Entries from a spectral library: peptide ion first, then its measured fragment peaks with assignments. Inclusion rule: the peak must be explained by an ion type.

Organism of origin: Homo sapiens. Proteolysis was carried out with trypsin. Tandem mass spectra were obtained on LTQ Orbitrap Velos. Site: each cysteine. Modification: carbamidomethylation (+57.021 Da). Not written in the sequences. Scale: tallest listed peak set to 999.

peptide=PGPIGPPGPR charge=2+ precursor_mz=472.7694
70.07	999	imm P
86.10	135	imm L/I
127.09	181	a2
155.08	385	b2
183.15	363	internal PI-CO
211.14	54	internal PI
252.13	70	b3
262.15	24	y5²⁺
268.17	20	internal GPI
309.16	17	internal GPPG
325.19	20	internal GPIG
395.73	74	y8²⁺
409.22	17	y4-NH3
426.25	55	y4
506.27	47	y5-NH3
523.30	172	y5
563.30	50	y6-NH3
580.32	508	y6
693.40	132	y7
790.46	57	y8
847.48	138	y9
Match probability: 99%